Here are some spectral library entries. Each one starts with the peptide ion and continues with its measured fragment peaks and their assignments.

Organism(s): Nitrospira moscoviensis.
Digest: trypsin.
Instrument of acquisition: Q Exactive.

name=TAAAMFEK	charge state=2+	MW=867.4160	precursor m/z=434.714
70.066 | 20
72.081 | 10
72.458 | 7
72.463 | 11
72.466 | 5
72.469 | 5
74.060 | 43 <a1>
84.045 | 8 <imm. E-H2O>
84.081 | 16 <imm. K-NH3>
86.097 | 25
98.984 | 16
101.071 | 20
104.053 | 14 <imm. M>
110.071 | 21
112.087 | 5
115.086 | 6 <int(AA-CO)>
120.081 | 9 <imm. F>
129.102 | 15 <y1-H2O>
130.086 | 8 <y1-NH3>
136.075 | 20
143.081 | 5 <int(AA)>
145.096 | 100 <a2>
147.112 | 20 <y1>
167.093 | 5
173.091 | 40 <b2>
175.119 | 18
195.087 | 9
229.100 | 4
251.118 | 4
258.143 | 9 <y2-H2O>
274.120 | 14 <int(AAM)>
276.154 | 10 <y2>
277.117 | 7 <int(FE)>
423.222 | 15 <y3>
470.346 | 4
554.261 | 7 <y4>
625.300 | 8 <y5>
696.331 | 13 <y6>
767.366 | 4 <y7>
836.154 | 5
Certainty: 99%

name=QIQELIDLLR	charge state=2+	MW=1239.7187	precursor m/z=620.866
86.097 | 75 <imm. L/I>
89.060 | 50
96.939 | 29
101.071 | 69 <a1>
120.080 | 25
133.086 | 38
136.075 | 43
137.117 | 15
153.595 | 25
153.698 | 17
175.118 | 39 <y1>
185.165 | 18
197.127 | 39
225.122 | 34 <b2-NH3>
241.081 | 44
258.107 | 55 <int(QE)>
279.086 | 24
288.201 | 28 <y2>
353.178 | 100 <b3-NH3>
401.286 | 92 <y3>
447.233 | 31
482.223 | 42 <b4-NH3>
491.788 | 33
516.313 | 87 <y4>
629.396 | 98 <y5>
742.471 | 56 <y6>
871.519 | 46 <y7>
Certainty: 99%

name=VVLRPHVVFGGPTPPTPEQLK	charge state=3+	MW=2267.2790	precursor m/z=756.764
167.054 | 10
171.112 | 23 <int(PT-CO)>
171.148 | 16 <a2>
181.096 | 9 <int(PT-H2O)>
199.106 | 15 <int(PT)>
209.055 | 11
239.093 | 12
299.060 | 49
337.726 | 17
351.722 | 57 <b6++>
355.068 | 16
355.158 | 11 <int(PEQ)>
359.028 | 21
401.256 | 41 <b7++>
415.037 | 12
436.792 | 11
450.790 | 16 <b8++>
455.253 | 69 <y8++>
468.329 | 13 <b4>
522.256 | 12 <int(PPTPE)>
581.348 | 15 <b11++>
614.350 | 47 <y5>
702.437 | 60 <b6>
773.509 | 16 <a7>
774.522 | 10
801.512 | 20 <b7>
802.505 | 13
812.452 | 33 <y7>
872.578 | 13 <a8>
900.574 | 24 <b8>
909.497 | 100 <y8>
1104.670 | 12 <b10>
1107.601 | 10 <y10>
1133.679 | 12
1161.674 | 17 <b11>
1162.699 | 13
1221.626 | 10 <y12>
1332.798 | 10
1341.764 | 9 <b13-H2O>
1368.700 | 15 <y13>
Certainty: 99%